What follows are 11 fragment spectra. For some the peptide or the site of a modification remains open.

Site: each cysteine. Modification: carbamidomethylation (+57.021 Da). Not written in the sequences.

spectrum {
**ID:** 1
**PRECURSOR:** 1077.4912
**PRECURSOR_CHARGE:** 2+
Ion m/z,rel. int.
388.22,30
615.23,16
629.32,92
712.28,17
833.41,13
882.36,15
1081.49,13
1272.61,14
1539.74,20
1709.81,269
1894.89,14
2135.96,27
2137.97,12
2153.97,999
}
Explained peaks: y4 (388.22), y7 +PGS (629.32), y9 +GF (833.41), y14 (1272.61), y17 +PP[+15.9949]G (1539.74), y19 +P[+15.9949]G (1709.81), y21 +GQ (1894.89), b7 (615.23), b8 +P (712.28), b10 +P[+15.9949]G (882.36), precursor (2153.97)
Candidates:
#1 GSDGQP[+15.9949]GPP[+15.9949]GPP[+15.9949]GTAGFPGSP[+15.9949]GAK: 0.35
Precursor neutral mass: 2152.968 Da

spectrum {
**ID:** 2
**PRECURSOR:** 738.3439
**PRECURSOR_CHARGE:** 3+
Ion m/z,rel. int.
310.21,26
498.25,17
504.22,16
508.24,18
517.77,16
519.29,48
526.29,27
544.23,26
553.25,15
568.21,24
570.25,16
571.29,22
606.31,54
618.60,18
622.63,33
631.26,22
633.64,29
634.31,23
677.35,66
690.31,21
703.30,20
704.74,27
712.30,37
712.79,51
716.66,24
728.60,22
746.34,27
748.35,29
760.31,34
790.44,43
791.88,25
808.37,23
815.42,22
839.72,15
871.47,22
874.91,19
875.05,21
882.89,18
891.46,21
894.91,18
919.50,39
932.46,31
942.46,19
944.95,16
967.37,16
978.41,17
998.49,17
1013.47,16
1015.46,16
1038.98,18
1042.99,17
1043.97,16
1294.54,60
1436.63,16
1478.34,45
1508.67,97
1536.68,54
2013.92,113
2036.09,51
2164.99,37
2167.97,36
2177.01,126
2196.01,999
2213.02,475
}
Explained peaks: y5 (519.29), y6 +S (606.31), y7 +A (677.35), y8 +L (790.44), y9 +E (919.50), y18 (2013.92), y19^2 +A (1042.99), b11 (1294.54), b12^2 +E (712.30), b13 +L (1536.68), b12-H2O^2 (703.30), b13-NH3^2 (760.31), b16-NH3^2 (882.89), a13 (1508.67), precursor (2213.02)
Candidates:
#1 QADLEKEELAEELASSLSGR with a calcium ion in place of two protons (+37.947 Da) (unlocalised): 0.40
Precursor neutral mass: 2212.010 Da

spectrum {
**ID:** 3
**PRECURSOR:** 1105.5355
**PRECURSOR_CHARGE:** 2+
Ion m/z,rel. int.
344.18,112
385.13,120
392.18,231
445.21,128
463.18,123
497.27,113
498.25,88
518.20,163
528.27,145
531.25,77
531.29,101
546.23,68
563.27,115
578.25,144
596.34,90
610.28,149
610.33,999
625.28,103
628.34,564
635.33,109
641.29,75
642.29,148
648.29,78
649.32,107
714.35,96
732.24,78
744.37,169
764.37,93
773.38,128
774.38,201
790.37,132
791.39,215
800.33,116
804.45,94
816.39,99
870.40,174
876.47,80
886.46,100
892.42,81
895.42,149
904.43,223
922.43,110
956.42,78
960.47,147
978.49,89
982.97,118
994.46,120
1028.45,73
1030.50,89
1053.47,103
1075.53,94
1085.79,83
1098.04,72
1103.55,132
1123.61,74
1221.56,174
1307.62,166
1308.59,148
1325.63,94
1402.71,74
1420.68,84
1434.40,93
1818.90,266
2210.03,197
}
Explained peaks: y6 (610.33), y7 +Y (773.38), y8 +M (904.43), y13 (1307.62), y14 +L (1420.68), y18 (1818.90), b3 +DLY (392.18), b7 (790.37), y19-NH3^2 (982.97), b4-H2O (445.21), b10-NH3 (1030.50)
Candidates:
#1 DLYANNVLSGGTTMYPGIAD[-18.0106]R: 0.10
#2 DLYANNVLS[-18.0106]GGTTMYPGIADR: 0.05
#3 DLYANNVLSGGT[-18.0106]TMYPGIADR: 0.05
#4 DLYANNVLSGGTT[-18.0106]MYPGIADR: 0.05
Same sequence; the site is what is uncertain.
Precursor neutral mass: 2209.056 Da

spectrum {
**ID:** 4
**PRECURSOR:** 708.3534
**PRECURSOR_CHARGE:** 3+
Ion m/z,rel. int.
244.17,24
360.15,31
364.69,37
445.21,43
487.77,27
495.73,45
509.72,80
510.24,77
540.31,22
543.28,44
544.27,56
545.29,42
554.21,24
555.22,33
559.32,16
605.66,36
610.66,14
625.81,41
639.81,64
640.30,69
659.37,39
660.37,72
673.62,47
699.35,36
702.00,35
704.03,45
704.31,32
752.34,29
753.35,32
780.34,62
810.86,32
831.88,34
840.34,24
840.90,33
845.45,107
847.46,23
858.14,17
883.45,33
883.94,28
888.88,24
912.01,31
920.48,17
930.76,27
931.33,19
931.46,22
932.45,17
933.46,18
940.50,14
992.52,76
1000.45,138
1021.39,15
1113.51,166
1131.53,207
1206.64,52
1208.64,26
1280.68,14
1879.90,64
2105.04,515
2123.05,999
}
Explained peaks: y2 +PK (244.17), y6 (659.37), y7 +W (845.45), y8 +F (992.52), y10 +TI (1206.64), y17^2 (931.46), b8 (780.34), b10^2 +HT (509.72), b11 +I (1131.53), b12^2 +F (639.81), b17 (1879.90), y5-H2O (540.31), b10-H2O (1000.45), b11-H2O (1113.51), b15-NH3^2 (831.88), precursor (2123.05)
Candidates:
#1 FNGGGHIN[-17.0265]HTIFWTNLSPK: 0.30
#2 FN[-17.0265]GGGHINHTIFWTNLSPK: 0.05
Same sequence; the site is what is uncertain.
Precursor neutral mass: 2122.038 Da

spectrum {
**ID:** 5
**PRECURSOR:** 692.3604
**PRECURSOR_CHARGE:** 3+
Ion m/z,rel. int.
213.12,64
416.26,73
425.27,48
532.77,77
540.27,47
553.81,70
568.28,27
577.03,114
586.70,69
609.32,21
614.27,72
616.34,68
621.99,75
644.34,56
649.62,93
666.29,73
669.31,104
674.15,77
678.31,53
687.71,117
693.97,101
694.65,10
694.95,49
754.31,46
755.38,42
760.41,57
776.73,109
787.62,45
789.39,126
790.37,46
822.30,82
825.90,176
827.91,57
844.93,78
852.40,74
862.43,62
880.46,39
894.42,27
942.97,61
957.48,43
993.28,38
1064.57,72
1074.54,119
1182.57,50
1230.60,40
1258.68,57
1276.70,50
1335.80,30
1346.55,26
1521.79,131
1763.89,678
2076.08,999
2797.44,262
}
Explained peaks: y11 (1182.57), y15^2 (825.90), y16 +L (1763.89), b2 +[+26.0157]-SV (213.12), b4 +VL (425.27), b10^2 (553.81)
Candidates:
#1 [+26.0157]-SVVLMSHLGRPDGIPMPDK: 0.25
Precursor neutral mass: 2074.059 Da

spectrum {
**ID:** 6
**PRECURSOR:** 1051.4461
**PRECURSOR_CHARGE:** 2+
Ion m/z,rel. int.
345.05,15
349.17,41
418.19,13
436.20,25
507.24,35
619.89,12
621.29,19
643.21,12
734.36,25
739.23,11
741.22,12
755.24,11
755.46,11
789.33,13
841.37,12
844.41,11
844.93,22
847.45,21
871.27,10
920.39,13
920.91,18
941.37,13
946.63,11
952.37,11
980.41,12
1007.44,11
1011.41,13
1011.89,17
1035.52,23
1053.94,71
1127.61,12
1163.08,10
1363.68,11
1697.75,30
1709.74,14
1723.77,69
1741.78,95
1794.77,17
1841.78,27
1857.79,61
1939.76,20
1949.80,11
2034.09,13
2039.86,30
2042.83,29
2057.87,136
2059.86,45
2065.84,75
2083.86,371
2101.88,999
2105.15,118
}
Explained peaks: y3 +SDK (349.17), y4 +S (436.20), y5 +A (507.24), y6 +N (621.29), y7 +L (734.36), y8 +L (847.45), y10 +TS (1035.52), y13 +DNV (1363.68), y16^2 +PLN (844.41), y17^2 +D[+37.9469] (920.91), b6 (739.23), y4-H2O (418.19), precursor (2101.88)
Candidates:
#1 NM[+15.9949]DPLNDNVTSLLNASSDK with a calcium ion in place of two protons (+37.947 Da) (unlocalised): 0.40
Precursor neutral mass: 2100.878 Da

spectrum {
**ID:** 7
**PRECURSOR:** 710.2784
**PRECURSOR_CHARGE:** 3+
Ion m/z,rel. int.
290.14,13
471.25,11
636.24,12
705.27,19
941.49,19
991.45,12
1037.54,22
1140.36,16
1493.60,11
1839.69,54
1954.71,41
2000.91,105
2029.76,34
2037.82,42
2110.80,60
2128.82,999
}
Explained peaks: y2 +DR (290.14), y5 +CAD (636.24), y8 +LLE (991.45), y16 (2029.76), b4 (471.25), b12 (1493.60), b15 +CAD (1839.69), b16 +D (1954.71), precursor (2128.82)
Candidates:
#1 VNKECCHGDLLECADDR with a potassium ion in place of a proton (+37.956 Da) (unlocalised): 0.40
Precursor neutral mass: 2127.813 Da

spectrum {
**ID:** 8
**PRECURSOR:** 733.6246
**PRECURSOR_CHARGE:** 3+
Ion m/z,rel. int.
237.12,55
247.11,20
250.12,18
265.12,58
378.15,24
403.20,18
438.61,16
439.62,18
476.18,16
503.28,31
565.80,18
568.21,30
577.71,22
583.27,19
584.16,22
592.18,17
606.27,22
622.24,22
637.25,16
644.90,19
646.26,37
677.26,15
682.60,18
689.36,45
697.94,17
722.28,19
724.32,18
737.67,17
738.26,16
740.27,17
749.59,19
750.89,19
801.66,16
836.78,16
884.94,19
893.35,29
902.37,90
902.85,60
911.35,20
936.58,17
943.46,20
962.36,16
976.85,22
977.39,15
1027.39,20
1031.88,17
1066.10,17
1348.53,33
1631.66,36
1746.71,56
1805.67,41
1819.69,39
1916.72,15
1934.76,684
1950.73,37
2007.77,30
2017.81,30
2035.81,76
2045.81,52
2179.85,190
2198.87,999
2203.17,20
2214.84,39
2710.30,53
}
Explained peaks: y4 (503.28), y5 +W (689.36), y10 (1348.53), y13 +APD (1631.66), y14 +D (1746.71), y15^2 +G (902.37), y16 +M (1934.76), y17 +T (2035.81), b2 +YT (265.12), b5 +MGD (568.21), y15-H2O^2 (893.35), y16-H2O (1916.72), y17-H2O (2017.81), b2-H2O (247.11), b3-H2O (378.15), a2 (237.12), precursor (2198.87)
Candidates:
#1 YTMGDAPDYDQSQWLNEK with a calcium ion in place of two protons (+37.947 Da); the site is not settled: 0.40
Precursor neutral mass: 2197.852 Da

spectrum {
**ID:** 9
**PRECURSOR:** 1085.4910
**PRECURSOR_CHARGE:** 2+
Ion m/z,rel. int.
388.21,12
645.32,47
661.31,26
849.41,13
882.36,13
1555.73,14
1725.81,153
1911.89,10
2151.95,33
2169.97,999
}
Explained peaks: y4 (388.21), y7 +P[+15.9949]GS (645.32), y9 +GF (849.41), y17 (1555.73), y19 +P[+15.9949]G (1725.81), b10 (882.36), precursor (2169.97)
Candidates:
#1 GSDGQP[+15.9949]GPP[+15.9949]GPP[+15.9949]GTAGFP[+15.9949]GSP[+15.9949]GAK: 0.35
Precursor neutral mass: 2168.967 Da

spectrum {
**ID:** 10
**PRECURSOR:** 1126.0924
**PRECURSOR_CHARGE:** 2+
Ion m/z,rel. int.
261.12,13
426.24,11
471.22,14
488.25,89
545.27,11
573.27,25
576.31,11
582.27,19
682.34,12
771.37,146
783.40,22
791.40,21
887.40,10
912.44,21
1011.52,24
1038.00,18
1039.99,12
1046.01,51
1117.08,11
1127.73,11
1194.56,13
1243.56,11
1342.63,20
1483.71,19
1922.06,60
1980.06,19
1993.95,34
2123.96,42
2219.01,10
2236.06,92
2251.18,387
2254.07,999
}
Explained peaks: y4 (426.24), y20 (1922.06), b9 (791.40), b22 (1980.06), precursor-H2O^2 (1117.08), precursor (2251.18)
Candidates:
#1 GSQGPPGPIGPP[+15.9949]GLIGEQGIPGPR: 0.30
Precursor neutral mass: 2250.170 Da

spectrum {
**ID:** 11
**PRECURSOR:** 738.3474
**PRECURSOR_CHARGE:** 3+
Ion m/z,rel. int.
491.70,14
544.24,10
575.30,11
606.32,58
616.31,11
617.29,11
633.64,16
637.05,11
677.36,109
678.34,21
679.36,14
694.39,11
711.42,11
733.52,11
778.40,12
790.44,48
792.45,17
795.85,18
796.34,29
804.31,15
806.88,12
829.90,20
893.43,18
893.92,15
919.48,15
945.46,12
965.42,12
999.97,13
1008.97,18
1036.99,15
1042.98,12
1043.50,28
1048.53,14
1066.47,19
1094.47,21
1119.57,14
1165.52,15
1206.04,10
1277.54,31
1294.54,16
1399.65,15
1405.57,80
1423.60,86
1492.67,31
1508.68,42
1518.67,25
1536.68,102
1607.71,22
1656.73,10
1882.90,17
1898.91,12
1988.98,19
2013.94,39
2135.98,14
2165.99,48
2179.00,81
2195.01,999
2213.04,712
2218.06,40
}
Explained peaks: y6 (606.32), y7 +A (677.36), y8 +L (790.44), y9 +E (919.48), y10 +E (1048.53), y11 +A (1119.57), y13 +E[+37.9469]L (1399.65), y17 (1898.91), y17^3 (633.64), y18 +D (2013.94), y19^2 +A (1042.98), b9 (1094.47), b10 +A (1165.52), b11 +E (1294.54), b12 +E (1423.60), b13 +L (1536.68), b14 +A (1607.71), b11-NH3 (1277.54), b12-H2O (1405.57), b13-H2O (1518.67), b14-NH3^2 (795.85), a13 (1508.68), precursor (2213.04)
Candidates:
#1 QADLEKEELAEELASSLSGR, carrying a calcium ion in place of two protons (+37.947 Da) at an undetermined site: 0.90
Precursor neutral mass: 2212.020 Da

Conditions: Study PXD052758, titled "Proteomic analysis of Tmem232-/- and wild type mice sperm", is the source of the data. This sample is of Mus musculus origin. Protein cleavage by trypsin. MS instrument: timsTOF Pro. These are deconvoluted peaks, so an ion of higher charge, the precursor included, can appear at its 1+ m/z.